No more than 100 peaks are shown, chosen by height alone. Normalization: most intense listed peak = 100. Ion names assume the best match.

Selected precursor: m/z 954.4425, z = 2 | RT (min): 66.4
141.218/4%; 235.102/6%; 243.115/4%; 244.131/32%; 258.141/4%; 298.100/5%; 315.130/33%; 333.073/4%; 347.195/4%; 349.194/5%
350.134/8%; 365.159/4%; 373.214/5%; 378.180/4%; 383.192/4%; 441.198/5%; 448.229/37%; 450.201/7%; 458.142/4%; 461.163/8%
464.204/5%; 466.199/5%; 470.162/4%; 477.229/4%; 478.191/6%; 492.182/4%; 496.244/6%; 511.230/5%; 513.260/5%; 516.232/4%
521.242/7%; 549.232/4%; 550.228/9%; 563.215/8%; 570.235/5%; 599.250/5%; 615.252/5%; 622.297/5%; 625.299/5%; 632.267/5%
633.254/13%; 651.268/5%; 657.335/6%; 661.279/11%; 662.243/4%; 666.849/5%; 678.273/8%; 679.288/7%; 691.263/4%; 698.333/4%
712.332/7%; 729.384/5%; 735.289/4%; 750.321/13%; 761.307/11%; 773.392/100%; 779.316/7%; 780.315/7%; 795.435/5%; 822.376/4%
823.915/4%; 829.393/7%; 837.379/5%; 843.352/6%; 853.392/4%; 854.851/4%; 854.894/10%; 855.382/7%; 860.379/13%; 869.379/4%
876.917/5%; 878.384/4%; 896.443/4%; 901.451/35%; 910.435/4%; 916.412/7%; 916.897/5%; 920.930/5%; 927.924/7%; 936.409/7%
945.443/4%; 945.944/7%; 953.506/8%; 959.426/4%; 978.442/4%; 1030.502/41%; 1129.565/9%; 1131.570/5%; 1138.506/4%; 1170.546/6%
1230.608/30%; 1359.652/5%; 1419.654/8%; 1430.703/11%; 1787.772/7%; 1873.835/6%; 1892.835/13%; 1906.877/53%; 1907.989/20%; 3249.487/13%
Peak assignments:
- y3+, 448.229
- y6+, 773.392
- y7+, 901.451
- y8+, 1030.502
- y9+, 1129.565
- y10+, 1230.608
- y11+, 1359.652
- y12+, 1430.703
- y14++, 854.894
- b3+, 315.130
- b4+, 478.191
- b5+, 549.232
- b6+, 678.273
- b7+, 779.316
- b8+, 878.384
- b3-NH3+, 298.100
- b4-NH3+, 461.163
- b7-H2O+, 761.307
- b8-H2O+, 860.379
- a4+, 450.201
- parent-H2O++, 945.443
- int(DYA), 350.134
- b7+ M+1, 780.315
- parent-H2O++ M+1, 945.944
Best hit: AQDYAETVEQPEVWSR
Certainty: 0.99
Modified residues: none; Precursor mass error: +0.4 ppm; Bond coverage: 10 of 15; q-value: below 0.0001; Neutral mass: 1906.870 Da; Residues the ladder does not order: A1-Q2, P11-V13, W14-R16

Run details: The sample comes from Schizosaccharomyces pombe 927. Sample conditions: material: mitochondria; extract: anti-cMyc immunoprecipitate. For digestion, trypsin was used. Data acquired on timsTOF Pro.